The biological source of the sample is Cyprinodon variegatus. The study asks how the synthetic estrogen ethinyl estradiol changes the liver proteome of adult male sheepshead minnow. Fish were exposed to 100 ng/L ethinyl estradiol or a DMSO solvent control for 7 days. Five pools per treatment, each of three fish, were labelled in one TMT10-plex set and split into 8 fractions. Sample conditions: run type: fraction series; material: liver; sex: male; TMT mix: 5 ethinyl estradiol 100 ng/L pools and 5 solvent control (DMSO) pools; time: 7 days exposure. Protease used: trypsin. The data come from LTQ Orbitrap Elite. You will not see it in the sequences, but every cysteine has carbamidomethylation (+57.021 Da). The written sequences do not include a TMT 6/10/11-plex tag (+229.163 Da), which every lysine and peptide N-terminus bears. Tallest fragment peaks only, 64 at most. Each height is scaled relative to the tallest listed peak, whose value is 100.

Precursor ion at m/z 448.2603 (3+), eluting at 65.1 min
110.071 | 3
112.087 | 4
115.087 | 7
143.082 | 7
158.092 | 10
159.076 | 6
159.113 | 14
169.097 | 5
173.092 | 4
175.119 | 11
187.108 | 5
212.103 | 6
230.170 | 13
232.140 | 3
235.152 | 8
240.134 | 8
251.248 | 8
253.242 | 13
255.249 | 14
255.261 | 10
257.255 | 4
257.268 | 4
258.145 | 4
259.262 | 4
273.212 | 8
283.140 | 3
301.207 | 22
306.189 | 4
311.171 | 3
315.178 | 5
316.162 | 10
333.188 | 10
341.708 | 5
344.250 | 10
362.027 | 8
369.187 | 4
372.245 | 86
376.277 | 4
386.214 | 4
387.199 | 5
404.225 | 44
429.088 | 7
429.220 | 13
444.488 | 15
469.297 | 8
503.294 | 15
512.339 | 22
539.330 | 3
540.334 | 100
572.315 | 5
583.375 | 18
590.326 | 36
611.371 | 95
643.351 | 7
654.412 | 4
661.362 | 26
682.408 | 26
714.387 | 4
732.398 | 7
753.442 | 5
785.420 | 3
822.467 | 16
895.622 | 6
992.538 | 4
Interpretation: AAPAAAASVATGR [0.99]
Mods: only the fixed ones | Monoisotopic mass: 1341.7568 Da | Precursor error: +1.7 ppm | Share of listed intensity explained: 82% | Cleavages seen: 12 of 12 | Taxon: Cyprinodon variegatus | Observed mass: 1341.759 Da | Termini: one end was not made by the enzyme | Residues the ladder does not order: none
Peaks accounted for: 175.119 y1 | 232.140 y2 | 333.188 y3 | 404.225 y4 | 503.294 y5 | 590.326 y6 | 661.362 y7 | 732.398 y8 | 301.207 b1 | 372.245 b2 | 469.297 b3 | 540.334 b4 | 611.371 b5 | 682.408 b6 | 753.442 b7 | 158.092 y1-NH3 | 315.178 y3-H2O | 316.162 y3-NH3 | 386.214 y4-H2O | 387.199 y4-NH3 | 572.315 y6-H2O | 643.351 y7-H2O | 714.387 y8-H2O | 785.420 y9-H2O | 822.467 b8-H2O | 273.212 a1 | 344.250 a2 | 512.339 a4 | 583.375 a5 | 654.412 a6 | 115.087 internal AA-CO | 143.082 internal AA | 159.076 internal AS | 159.113 internal SV-CO | 169.097 internal AP | 173.092 internal AT | 187.108 internal SV | 240.134 internal APA | 258.145 internal ASV | 311.171 internal APAA | 112.087 imm. R-NH3 | 230.170 intact tag